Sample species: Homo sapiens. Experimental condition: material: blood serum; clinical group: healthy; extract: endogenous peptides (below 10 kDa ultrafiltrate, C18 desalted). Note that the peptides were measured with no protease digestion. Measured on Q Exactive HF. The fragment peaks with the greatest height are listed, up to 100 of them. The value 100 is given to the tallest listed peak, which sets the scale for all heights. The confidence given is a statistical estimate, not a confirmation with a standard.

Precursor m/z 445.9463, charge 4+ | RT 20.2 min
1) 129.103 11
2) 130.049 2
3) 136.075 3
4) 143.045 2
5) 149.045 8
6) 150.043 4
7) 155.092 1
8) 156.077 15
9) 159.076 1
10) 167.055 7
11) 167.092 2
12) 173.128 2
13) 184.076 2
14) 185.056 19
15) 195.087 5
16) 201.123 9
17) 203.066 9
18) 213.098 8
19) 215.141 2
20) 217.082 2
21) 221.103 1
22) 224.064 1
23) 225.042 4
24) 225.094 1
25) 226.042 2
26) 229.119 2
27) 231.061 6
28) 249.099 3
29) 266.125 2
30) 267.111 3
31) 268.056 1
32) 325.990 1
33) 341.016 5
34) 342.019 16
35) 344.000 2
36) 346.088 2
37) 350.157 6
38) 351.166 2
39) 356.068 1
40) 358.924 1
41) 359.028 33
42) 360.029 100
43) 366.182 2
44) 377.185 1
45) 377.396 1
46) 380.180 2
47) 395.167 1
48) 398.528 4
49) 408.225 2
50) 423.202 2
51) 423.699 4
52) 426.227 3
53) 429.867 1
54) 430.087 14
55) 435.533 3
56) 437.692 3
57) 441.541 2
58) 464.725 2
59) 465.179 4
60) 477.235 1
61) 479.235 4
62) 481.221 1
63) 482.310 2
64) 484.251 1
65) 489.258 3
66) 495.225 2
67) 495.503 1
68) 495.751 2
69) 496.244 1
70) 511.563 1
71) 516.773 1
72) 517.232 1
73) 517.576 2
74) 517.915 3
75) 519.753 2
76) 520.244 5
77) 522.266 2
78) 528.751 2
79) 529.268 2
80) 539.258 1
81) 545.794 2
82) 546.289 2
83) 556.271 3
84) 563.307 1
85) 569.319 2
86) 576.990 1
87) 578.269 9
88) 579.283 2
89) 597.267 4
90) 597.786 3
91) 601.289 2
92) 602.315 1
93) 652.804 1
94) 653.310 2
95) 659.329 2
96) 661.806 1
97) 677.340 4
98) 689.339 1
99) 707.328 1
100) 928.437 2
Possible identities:
* DDDLEHQGGHVLDHGH, secure, 99%
Modified residues: none
Share of listed intensity explained: 23%
From protein: Kininogen-1 (KNG1, P01042)
Residues: 480-495
Species: Homo sapiens
Residues the ladder does not order: G8-H10
Fragment ions: {"156.08": "y1", "213.10": "y2", "350.16": "y3", "465.18": "y4", "578.27": "y5", "677.34": "y6", "928.44": "y9", "464.73": "y9^2+", "528.75": "y10^2+", "398.53": "y11^3+", "661.81": "y12^2+", "441.54": "y12^3+", "479.24": "y13^3+", "517.58": "y14^3+", "231.06": "b2", "346.09": "b3", "195.09": "y2-18", "659.33": "y6-18", "519.75": "y10-18^2+", "520.24": "y10-17^2+", "652.80": "y12-18^2+", "203.07": "a2", "395.17": "EHQ internal", "423.20": "LDHG internal", "517.92": "y14^3+ isotope", "653.31": "y12-18^2+ isotope"}